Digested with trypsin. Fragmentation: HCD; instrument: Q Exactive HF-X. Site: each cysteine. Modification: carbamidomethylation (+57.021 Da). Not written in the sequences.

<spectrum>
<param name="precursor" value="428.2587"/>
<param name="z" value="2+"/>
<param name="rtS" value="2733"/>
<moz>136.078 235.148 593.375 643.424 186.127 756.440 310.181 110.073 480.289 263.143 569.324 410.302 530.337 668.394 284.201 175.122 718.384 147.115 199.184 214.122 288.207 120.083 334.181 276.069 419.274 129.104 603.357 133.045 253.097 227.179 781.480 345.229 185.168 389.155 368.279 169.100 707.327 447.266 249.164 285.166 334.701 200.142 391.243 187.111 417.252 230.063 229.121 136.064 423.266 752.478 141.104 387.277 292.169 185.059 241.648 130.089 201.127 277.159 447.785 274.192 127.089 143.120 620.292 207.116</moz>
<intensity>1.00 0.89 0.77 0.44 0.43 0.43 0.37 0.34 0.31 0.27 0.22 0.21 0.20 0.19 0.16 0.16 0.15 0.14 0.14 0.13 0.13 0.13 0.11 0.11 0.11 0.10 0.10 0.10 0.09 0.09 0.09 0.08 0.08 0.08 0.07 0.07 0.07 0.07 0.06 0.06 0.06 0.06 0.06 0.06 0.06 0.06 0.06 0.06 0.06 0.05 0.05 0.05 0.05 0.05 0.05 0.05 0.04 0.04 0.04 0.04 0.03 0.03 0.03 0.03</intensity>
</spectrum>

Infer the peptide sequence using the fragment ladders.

The precursor appears at m/z 428.2587 with charge 2+; its neutral mass is 854.503 Da.

The y-ion series, read from the C-terminus, with a start of 19.018 (water plus a proton):
y1 147.115: +128.097 = K
y2 310.181: +163.066 = Y
y3 423.266: +113.085 = L/I
y4 480.289: +57.023 = G
y5 593.375: +113.086 = L/I
y6 756.440: +163.065 = Y
MH+ minus the last y ion: 99.07 = V

The assignment is VYLGLYK, and calculation gives its mass as 854.490 Da. Note that the steps do not separate L from I.

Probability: 99%
Peak assignments:
mz,ion
129.10,y1-H2O
130.09,y1-NH3
136.08,Imm-Y
147.12,y1
235.15,a2
249.16,int YL-CO
263.14,b2
277.16,int YL
284.20,int LGL
292.17,y2-H2O
310.18,y2
334.18,int YLG
423.27,y3
447.27,int YLGL
480.29,y4
593.38,y5
756.44,y6
Likely interfering peptide: CDLLIVSHGIR (3+, m/z 428.24): y1 175.12, b2 276.07, y2 288.21, y3 345.23, b3 389.16, y5 569.32, y6 668.39, y7 781.48